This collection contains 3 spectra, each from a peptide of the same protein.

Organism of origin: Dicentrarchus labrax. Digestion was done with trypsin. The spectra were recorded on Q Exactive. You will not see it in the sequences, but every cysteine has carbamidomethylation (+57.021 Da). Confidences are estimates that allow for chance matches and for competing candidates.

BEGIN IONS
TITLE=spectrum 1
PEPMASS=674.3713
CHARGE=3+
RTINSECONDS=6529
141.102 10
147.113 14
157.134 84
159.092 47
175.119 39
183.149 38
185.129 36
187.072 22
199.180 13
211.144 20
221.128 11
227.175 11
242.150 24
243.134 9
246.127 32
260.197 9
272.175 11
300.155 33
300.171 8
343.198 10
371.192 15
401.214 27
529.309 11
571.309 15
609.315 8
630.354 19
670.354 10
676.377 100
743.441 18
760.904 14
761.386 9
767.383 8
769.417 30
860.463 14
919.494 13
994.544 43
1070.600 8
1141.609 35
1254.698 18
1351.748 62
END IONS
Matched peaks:
| m/z | ion |
|---|---|
| 175.119 | y1 +R |
| 401.214 | y3 +PE |
| 529.309 | y4 +K |
| 630.354 | y5 +T |
| 743.441 | y6 +L |
| 994.544 | y9 +GGH |
| 571.309 | y10++ +F |
| 1254.698 | y11 +L |
| 1351.748 | y12 +P |
| 676.377 | y12++ |
| 769.417 | y13++ +W |
| 185.129 | b2 +AL |
| 242.150 | b3 +G |
| 371.192 | b4 +E |
| 670.354 | b6 +LW |
| 1141.609 | b11 |
| 760.904 | y13-NH3++ |
| 157.134 | a2 |
| 343.198 | a4 |
| 183.149 | int(PL-CO) |
| 187.072 | int(GE) |
| 211.144 | int(PL) |
| 243.134 | int(EL) |
| 272.175 | int(LW-CO) |
| 300.155 | int(LGE) |
| 300.171 | int(LW) |
| 609.315 | int(PLFGGH) |
| 159.092 | W immonium |
Potential peptides:
- ALGELWPLFGGHLTKPER [almost certain]

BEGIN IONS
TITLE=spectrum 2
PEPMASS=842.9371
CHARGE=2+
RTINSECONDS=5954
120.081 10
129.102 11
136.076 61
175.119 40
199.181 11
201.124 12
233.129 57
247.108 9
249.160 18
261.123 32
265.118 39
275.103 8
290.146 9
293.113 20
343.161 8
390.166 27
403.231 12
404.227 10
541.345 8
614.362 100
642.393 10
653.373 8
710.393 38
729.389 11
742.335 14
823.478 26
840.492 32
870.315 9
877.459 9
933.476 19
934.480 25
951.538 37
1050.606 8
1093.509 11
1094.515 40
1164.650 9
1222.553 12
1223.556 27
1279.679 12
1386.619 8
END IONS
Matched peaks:
| m/z | ion |
|---|---|
| 175.119 | y1 +R |
| 290.146 | y2 +D |
| 403.231 | y3 +L |
| 653.373 | y5 +HI |
| 710.393 | y6 +G |
| 823.478 | y7 +L |
| 951.538 | y8 +Q |
| 1050.606 | y9 +V |
| 1164.650 | y10 +N |
| 1279.679 | y11 +D |
| 293.113 | b2 +EY |
| 275.103 | b2-H2O |
| 265.118 | a2 |
| 343.161 | int(LDN) |
| 136.076 | Y immonium |
Potential peptides:
- EYLDNVQLGHILDR [almost certain]
Probable co-eluting peptide: LSPYECGFDPLGTAR, charge 2, m/z 841.90; its peaks: b2 201.124, y4 404.227, y6 614.362, y7 729.389, y9 933.476, y10 1093.509, y11 1222.553

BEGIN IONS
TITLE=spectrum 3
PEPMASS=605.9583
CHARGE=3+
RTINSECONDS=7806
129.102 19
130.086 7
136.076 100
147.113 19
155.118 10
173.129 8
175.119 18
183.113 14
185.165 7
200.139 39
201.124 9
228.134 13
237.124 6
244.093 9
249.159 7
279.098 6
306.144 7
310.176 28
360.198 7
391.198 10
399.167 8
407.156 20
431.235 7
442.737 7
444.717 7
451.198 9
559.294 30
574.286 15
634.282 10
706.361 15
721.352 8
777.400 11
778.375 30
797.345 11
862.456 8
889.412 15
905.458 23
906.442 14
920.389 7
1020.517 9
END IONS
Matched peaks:
| m/z | ion |
|---|---|
| 147.113 | y1 +K |
| 310.176 | y2 +Y |
| 237.124 | y3++ +Y |
| 574.286 | y4 +T |
| 721.352 | y5 +F |
| 778.375 | y6 +G |
| 906.442 | y7 +Q |
| 228.134 | b2 +NL |
| 391.198 | b3 +Y |
| 634.282 | b5 +DQ |
| 797.345 | b6 +Y |
| 129.102 | y1-H2O |
| 130.086 | y1-NH3 |
| 889.412 | y7-NH3 |
| 444.717 | y7-H2O++ |
| 200.139 | a2 |
| 244.093 | int(DQ) |
| 279.098 | int(YD) |
| 306.144 | int(GFT) |
| 407.156 | int(YDQ) |
| 136.076 | Y immonium |
Potential peptides:
- NLYDQYLQGFTYYK [almost certain]

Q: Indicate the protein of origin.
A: ATP-binding cassette sub-family D member 3 (abcd3a, A0A8C4HLA8).

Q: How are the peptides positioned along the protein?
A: NLYDQYLQGFTYYK (161-174), ALGELWPLFGGHLTKPER (485-502), EYLDNVQLGHILDR (544-557).

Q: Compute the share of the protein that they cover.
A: A total of 46 of 659 residues (7%).